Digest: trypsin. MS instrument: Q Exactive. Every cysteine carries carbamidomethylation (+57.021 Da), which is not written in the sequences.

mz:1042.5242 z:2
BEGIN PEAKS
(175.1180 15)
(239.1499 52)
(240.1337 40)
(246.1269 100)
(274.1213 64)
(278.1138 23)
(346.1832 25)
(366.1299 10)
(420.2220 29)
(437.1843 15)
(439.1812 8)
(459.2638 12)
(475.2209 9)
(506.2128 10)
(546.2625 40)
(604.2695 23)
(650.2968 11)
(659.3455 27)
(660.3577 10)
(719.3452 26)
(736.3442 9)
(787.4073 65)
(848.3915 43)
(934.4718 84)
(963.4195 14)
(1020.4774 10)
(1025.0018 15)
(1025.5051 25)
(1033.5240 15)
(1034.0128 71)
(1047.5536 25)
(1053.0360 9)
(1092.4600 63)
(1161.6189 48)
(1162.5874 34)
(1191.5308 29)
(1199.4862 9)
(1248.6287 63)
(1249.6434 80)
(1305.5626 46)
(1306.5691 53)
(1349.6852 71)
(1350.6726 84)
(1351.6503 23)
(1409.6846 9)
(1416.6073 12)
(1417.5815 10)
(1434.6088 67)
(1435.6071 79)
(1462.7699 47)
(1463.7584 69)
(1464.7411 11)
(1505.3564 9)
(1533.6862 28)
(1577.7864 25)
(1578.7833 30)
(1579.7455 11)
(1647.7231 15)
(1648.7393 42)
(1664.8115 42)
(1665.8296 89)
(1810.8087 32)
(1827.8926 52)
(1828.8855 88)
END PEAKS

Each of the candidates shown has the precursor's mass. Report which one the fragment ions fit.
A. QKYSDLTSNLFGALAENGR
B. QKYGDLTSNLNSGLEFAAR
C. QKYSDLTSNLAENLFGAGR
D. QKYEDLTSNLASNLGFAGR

A, which is QKYSDLTSNLFGALAENGR. b and y ions matched in the spectrum: 16 for A, 4 for B, 12 for C and 6 for D.

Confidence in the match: 99%
Assignments:
175.1180: y1
346.1832: y3
475.2209: y4
546.2625: y5
659.3455: y6
787.4073: y8
934.4718: y9
1047.5536: y10
1161.6189: y11
1248.6287: y12
1349.6852: y13
1462.7699: y14
1577.7864: y15
1664.8115: y16
1827.8926: y17
420.2220: b3
239.1499: b2-H2O
240.1337: b2-NH3
604.2695: b5-H2O
1020.4774: b9-NH3
1033.5240: p-H2O 2+
1034.0128: p-NH3 2+
366.1299: int YSD
1578.7833: y15 isotope
1828.8855: y17 isotope